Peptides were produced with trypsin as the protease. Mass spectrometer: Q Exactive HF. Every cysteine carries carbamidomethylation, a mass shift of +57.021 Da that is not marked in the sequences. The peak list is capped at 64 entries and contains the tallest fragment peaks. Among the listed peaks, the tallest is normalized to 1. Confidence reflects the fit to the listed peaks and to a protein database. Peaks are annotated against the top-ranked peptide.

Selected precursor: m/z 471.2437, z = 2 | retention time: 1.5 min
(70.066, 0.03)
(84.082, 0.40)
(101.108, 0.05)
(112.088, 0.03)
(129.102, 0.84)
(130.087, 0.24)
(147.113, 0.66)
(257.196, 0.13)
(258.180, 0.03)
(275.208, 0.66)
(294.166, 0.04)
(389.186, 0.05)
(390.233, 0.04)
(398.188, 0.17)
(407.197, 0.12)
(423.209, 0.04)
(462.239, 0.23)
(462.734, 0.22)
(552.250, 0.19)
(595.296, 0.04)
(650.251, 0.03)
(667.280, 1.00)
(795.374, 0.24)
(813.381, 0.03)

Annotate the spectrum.
- y1 +K, 147.113
- y2 +K, 275.208
- y3 +D, 390.233
- b2 +RH, 294.166
- b3 +E, 423.209
- b4 +E, 552.250
- b5 +D, 667.280
- b6 +K, 795.374
- b6^2, 398.188
- y1-H2O, 129.102
- y1-NH3, 130.087
- y2-H2O, 257.196
- y2-NH3, 258.180
- b5-NH3, 650.251
- b6-H2O^2, 389.186
- p-H2O^2, 462.239
- p-NH3^2, 462.734
- imm K-NH3, 84.082
- imm K, 101.108
- imm R-NH3, 112.088

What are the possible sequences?
RHEEDKK - 99%

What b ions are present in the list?
b2, b3, b4, b5 and b6.